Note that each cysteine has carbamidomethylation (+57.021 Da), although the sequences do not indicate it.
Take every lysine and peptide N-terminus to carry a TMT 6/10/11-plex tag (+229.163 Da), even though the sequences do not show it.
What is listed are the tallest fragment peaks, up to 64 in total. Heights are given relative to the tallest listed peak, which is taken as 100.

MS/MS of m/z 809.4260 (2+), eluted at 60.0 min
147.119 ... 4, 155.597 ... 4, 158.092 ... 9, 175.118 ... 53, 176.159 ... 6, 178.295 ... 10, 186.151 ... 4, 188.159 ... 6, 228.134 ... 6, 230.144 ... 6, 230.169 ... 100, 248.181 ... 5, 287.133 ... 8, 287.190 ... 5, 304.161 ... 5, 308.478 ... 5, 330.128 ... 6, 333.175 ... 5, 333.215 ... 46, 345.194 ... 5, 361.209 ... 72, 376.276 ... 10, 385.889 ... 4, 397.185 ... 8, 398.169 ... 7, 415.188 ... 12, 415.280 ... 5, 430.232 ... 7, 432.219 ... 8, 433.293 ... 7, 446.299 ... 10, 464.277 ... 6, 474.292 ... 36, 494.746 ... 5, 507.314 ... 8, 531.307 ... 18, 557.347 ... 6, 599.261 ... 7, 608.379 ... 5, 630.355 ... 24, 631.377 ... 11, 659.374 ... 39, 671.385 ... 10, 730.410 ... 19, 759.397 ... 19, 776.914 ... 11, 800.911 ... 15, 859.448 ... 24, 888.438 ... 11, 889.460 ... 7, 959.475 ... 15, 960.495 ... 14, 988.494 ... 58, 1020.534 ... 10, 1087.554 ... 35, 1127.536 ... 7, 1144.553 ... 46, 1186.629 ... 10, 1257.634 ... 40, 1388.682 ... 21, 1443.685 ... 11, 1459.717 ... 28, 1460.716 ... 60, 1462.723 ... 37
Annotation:
mz,ion
175.118,y(1) +R
304.161,y(2) +E
432.219,y(3) +Q
630.355,y(5) +VV
759.397,y(6) +E
888.438,y(7) +E
959.475,y(8) +A
1144.553,y(10) +GQ
1257.634,y(11) +L
361.209,b(1) +M
474.292,b(2) +L
659.374,b(4) +GQ
730.410,b(5) +A
859.448,b(6) +E
988.494,b(7) +E
1087.554,b(8) +V
1186.629,b(9) +V
158.092,y(1)-NH3
287.133,y(2)-NH3
415.188,y(3)-NH3
1127.536,y(10)-NH3
333.215,a(1)
446.299,a(2)
631.377,a(4)
960.495,a(7)
800.911,precursor-NH3++
228.134,internal VQ
330.128,internal AEE
230.169,whole tag
Plausible peptides:
1) MLGQAEEVVQER: 99%
PTMs: only the fixed ones
Elemental formula: C65[13C]4H117N18[15N]O23S
Calculated mass: 1616.8395 Da
Mass error: -1.3 ppm
Bonds covered: 10 of 11
Cleavage: one end was not made by the enzyme

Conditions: Species in the dataset: Homo sapiens and Mus musculus. The sample: method: TMT isobaric labelling, high pH reversed-phase fractionation, nanoLC-MS/MS DDA; fraction: fraction 7. The enzyme used for digestion was trypsin. Fragmentation technique: HCD.